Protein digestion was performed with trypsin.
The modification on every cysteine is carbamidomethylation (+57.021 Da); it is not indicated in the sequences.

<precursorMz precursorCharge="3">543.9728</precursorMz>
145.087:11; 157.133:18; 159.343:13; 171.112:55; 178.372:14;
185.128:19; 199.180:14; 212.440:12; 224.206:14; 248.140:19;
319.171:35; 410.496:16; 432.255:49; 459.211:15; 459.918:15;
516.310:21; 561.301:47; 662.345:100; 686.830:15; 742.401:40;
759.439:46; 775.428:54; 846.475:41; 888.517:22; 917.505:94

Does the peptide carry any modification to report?
Negative.

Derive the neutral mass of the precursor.
Subtract 1.00728 from the m/z and multiply the result by 3: 1628.897 Da.

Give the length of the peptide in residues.
It has 15 residues.

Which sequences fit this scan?
LASELEVLLTEIGSR
Certainty: 0.99

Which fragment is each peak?
157.133	a2
171.112	int IG
185.128	b2
319.171	y3
432.255	y4
459.211	int SELE
561.301	y5
662.345	y6
742.401	b7
775.428	y7
888.517	y8

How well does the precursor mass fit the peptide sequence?
The computed m/z is 543.9734; the error is therefore -1.2 ppm.